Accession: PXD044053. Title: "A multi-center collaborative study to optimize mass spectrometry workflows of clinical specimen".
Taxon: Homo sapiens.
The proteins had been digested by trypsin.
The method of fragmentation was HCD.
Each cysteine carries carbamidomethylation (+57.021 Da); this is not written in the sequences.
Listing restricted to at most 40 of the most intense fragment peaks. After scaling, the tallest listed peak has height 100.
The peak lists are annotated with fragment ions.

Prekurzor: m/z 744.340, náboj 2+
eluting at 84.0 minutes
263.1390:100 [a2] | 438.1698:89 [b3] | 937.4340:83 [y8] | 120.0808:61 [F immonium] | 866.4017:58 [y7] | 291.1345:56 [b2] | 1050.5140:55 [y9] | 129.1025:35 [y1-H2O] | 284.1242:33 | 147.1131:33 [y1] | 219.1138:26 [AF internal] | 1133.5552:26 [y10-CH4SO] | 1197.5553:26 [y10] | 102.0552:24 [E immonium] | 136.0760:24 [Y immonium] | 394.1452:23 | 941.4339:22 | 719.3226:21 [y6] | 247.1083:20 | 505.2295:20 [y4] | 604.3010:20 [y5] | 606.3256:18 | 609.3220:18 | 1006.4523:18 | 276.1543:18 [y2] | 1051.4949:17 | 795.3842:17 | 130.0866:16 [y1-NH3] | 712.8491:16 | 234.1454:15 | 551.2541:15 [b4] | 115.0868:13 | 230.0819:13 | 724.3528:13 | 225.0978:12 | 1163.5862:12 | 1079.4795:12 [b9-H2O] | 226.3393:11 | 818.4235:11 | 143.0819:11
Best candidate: [+26.0157]-TYM[+15.9949]LAFDVNDEK
ID confidence: 0.80
Precursor neutral mass: 1486.665 Da